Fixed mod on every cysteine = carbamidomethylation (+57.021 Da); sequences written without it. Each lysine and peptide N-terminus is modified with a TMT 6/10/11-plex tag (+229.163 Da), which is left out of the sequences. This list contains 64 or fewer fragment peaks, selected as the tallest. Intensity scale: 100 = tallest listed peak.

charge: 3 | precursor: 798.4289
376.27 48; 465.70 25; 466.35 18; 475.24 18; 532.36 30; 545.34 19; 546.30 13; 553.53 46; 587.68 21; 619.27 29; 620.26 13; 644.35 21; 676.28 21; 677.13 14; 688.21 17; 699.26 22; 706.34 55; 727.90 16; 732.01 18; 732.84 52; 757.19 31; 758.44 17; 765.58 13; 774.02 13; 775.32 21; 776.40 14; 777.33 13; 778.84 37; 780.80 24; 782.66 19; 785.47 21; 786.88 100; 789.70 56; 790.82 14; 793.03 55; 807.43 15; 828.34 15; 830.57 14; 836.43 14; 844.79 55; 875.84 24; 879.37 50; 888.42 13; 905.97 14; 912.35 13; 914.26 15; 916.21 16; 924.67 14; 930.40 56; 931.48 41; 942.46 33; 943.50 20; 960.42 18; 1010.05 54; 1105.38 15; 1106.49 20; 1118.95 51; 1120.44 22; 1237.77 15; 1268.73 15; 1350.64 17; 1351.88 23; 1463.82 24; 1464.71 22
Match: WEVIANYMNIHSSSGVK
Confidence: very strong, 99%
Mods: only the fixed ones
Calculated monoisotopic mass: 2392.2615 Da
Source protein: DnaJ homolog subfamily C member 2 (Dnajc2, P54103)
Organism: Mus musculus
Residues the ladder does not order: W1-E2, M8-N9, H11-S12
Matched peaks:
- 376.27: y1 +K
- 475.24: y2 +V
- 532.36: y3 +G
- 619.27: y4 +S
- 706.34: y5 +S
- 930.40: y7 +HS
- 465.70: y7^2
- 875.84: y14^2
- 545.34: b2 +WE
- 644.35: b3 +V
- 757.19: b4 +I
- 828.34: b5 +A
- 942.46: b6 +N
- 1105.38: b7 +Y
- 1350.64: b9 +MN
- 676.28: b9^2
- 1463.82: b10 +I
- 732.84: b10^2
- 844.79: b12^2 +HS
- 888.42: b13^2 +S
- 960.42: b15^2 +SG
- 912.35: y7-H2O
- 620.26: y4 M+1
- 943.50: b6 M+1
- 1464.71: b10 M+1

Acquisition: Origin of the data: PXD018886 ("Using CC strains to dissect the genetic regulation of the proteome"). The sample under study is from Mus musculus. The sample: material: liver; strain: Collaborative Cross inbred strains (mixed); mixed: 10 Collaborative Cross mice of both sexes plus pooled reference channel. The proteins underwent trypsin digestion. Tandem mass spectra were obtained on Orbitrap Fusion Lumos by means of CID fragmentation. Expect fragment mass errors of up to 0.5 m/z.